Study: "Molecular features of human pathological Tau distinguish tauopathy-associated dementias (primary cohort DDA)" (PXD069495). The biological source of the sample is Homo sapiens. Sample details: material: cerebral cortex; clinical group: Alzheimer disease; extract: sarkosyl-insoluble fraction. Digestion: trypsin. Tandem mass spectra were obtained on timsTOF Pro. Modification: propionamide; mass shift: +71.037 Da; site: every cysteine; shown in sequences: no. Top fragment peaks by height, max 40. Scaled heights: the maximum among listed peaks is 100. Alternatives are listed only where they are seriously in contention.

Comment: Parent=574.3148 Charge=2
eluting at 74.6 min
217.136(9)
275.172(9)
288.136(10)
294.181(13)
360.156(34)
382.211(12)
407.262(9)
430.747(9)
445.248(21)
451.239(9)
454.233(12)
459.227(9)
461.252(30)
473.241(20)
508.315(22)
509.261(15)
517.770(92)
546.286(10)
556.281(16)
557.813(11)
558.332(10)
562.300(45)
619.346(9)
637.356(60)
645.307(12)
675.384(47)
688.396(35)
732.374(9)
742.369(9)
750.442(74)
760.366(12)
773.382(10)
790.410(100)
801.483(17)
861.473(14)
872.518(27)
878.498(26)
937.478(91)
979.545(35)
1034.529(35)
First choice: LPFDLTWQK, confident, 99%
Elemental formula: C56H82N12O14; Monoisotopic mass: 1146.6073 Da; Share of listed intensity explained: 54%; Bond coverage: 7 of 8; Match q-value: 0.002; Species: Homo sapiens; Order taken from the database: Q8-K9
Ion assignments: 790.410 -> y6, 517.770 -> y8++, 937.478 -> y7, 675.384 -> y5, 562.300 -> y4, 1034.529 -> y8, 360.156 -> internal PFD, 461.252 -> y3, 445.248 -> a4, 473.241 -> b4, 509.261 -> y8-NH3++, 760.366 -> internal PFDLTW, 773.382 -> y6-NH3, 288.136 -> internal TW, 275.172 -> y2